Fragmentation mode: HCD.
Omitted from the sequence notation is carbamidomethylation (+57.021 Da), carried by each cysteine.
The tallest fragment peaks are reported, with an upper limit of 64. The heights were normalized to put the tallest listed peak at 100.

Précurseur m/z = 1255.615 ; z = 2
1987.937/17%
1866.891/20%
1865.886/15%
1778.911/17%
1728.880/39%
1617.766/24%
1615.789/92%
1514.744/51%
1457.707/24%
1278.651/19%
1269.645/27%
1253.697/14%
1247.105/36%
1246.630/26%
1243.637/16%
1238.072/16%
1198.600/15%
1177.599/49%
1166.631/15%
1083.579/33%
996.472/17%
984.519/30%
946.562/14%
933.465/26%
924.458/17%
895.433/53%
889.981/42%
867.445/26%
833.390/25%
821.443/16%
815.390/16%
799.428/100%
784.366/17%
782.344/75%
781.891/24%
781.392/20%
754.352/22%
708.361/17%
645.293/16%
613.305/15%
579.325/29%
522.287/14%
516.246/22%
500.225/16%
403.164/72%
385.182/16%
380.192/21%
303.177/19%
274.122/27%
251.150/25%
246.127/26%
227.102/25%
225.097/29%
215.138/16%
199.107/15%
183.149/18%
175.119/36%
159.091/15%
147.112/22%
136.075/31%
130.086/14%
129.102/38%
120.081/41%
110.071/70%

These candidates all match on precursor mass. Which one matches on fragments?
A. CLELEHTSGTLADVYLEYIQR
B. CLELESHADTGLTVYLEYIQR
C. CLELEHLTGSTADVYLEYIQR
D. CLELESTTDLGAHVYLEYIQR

C fits best. b and y ions matched to peaks: 16 for A, 13 for B, 21 for C and 13 for D.

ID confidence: secure
Identified fragments: Imm-H (110.07); Imm-Y (136.08); y1 (175.12); int LT (215.14); a2 (246.13); int HL (251.15); b2 (274.12); y2 (303.18); int LEH (380.19); b3 (403.16); b4 (516.25); y4 (579.33); b5 (645.29); y5 (708.36); a6 (754.35); b6 (782.34); y6 (821.44); b7 (895.43); y16-H2O++ (924.46); y16++ (933.47); y7 (984.52); b8 (996.47); y8 (1083.58); y9 (1198.60); parent-NH3++ (1247.11); y10 (1269.65); y12 (1457.71); y13 (1514.74); y14 (1615.79); y15 (1728.88)